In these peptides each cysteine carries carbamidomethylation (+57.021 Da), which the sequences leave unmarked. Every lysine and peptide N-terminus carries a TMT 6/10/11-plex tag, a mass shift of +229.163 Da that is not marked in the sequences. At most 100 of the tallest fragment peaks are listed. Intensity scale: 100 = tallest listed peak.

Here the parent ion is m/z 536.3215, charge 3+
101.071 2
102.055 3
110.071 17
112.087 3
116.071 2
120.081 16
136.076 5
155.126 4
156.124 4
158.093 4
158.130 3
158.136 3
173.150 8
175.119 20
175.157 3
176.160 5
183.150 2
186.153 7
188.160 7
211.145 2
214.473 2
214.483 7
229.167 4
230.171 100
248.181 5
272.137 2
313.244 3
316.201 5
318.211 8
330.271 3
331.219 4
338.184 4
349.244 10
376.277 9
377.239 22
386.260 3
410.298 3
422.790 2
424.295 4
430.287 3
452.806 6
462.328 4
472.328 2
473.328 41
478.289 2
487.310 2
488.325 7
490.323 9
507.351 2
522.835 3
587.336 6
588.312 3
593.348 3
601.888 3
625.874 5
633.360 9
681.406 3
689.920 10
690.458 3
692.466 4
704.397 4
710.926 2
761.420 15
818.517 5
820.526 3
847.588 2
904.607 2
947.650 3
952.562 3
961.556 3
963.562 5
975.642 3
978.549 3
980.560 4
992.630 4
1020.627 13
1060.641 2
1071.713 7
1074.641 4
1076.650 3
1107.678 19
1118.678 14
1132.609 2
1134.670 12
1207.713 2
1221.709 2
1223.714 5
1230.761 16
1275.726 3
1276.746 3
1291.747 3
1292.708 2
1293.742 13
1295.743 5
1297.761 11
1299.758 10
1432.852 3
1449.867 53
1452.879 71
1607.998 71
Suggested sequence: TFQGKPIMAR 90%
Modifications: only the fixed ones
Calculated mass: 1605.9431 Da
Error: -0.2 ppm
Matched intensity: 23%
Bond coverage: 6 of 9
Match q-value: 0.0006
Protein's organism: Homo sapiens
Precursor neutral mass: 1605.943 Da
Residues whose order the peaks leave open: Q3-K5, P6-I7
Annotation: 101.07 = imm(Q), 112.09 = imm(R-17), 120.08 = imm(F), 158.09 = y1-17, 175.12 = y1, 230.17 = intact tag, 331.22 = b1, 478.29 = b2, 587.34 = y5, 681.41 = b8^2, 992.63 = a5, 1020.63 = b5, 1230.76 = b7, 1276.75 = y9, 1432.85 = b9

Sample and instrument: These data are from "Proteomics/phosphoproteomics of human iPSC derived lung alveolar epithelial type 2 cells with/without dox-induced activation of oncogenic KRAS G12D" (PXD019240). Source organism: Homo sapiens. Conditions of this sample: strain: iPSC line with NKX2-1 GFP and SFTPC tdTomato reporters; material: iPSC-derived alveolar epithelial type 2 cells; genotype: doxycycline-inducible KRAS G12D in AAVS1; extract: whole proteome; tmt mix: doxycycline vs vehicle. The peptides come from proteins digested with trypsin. The experiment used Q Exactive HF-X as its mass spectrometer. Multiply charged fragments may be listed at their singly charged m/z, since the data were charge-deconvoluted.